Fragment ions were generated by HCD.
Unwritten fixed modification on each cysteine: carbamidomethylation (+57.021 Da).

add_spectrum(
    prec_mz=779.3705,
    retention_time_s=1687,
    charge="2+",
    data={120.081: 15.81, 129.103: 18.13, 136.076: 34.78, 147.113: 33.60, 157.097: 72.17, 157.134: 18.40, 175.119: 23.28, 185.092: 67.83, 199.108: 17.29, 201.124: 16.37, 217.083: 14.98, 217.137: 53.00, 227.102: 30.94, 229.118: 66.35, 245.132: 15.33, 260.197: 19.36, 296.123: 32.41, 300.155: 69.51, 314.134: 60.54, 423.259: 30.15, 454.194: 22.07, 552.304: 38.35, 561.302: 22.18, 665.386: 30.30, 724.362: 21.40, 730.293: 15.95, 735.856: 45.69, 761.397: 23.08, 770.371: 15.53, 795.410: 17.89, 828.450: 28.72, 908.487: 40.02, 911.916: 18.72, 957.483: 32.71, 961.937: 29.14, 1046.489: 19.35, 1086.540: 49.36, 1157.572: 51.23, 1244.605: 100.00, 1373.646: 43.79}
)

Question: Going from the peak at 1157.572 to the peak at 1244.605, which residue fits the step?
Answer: The interval measures 87.033 and matches serine (S), residue mass 87.032.

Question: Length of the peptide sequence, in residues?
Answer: A total of 13 residues.

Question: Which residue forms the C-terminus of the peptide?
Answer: Lysine, i.e. K.

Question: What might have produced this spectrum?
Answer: {"SPESAEEYIEYLK": 0.99}

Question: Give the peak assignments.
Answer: 147.113 y1; 260.197 y2; 423.259 y3; 552.304 y4; 665.386 y5; 828.450 y6; 1086.540 y8; 1157.572 y9; 1244.605 y10; 1373.646 y11; 735.856 y12^2+; 185.092 b2; 314.134 b3; 730.293 b7; 129.103 y1-H2O; 296.123 b3-H2O; 454.194 b5-H2O; 157.097 a2; 770.371 parent-H2O^2+; 199.108 int. PE-CO; 217.083 int. ES; 227.102 int. PE; 136.076 imm Y

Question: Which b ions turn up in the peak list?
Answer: b2, b3 and b7.